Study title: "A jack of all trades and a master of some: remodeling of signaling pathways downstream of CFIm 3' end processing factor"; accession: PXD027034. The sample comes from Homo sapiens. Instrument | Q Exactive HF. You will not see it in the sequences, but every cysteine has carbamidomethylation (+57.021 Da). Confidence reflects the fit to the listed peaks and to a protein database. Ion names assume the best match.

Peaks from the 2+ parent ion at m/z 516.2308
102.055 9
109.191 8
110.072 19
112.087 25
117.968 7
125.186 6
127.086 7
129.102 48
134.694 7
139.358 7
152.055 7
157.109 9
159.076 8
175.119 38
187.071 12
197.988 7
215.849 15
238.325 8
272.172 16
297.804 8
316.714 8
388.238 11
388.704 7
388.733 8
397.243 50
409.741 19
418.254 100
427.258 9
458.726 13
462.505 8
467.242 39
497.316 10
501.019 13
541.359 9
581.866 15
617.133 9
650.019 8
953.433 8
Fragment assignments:
112.087: imm R-NH3
157.109: y1-H2O
175.119: y1
272.172: y2
467.242: p-H3PO4++
541.359: y4
Proposed peptide: S[Phospho]RS[Phospho]IRPR
Conf.: secure
Modifications: phosphorylation on S1 and phosphorylation on S3
Molecular formula: C35H68N16O16P2
Precursor mass error: -0.4 ppm
Matched intensity: 22%
Cleavages seen: 3 of 6
Precursor neutral mass: 1030.447 Da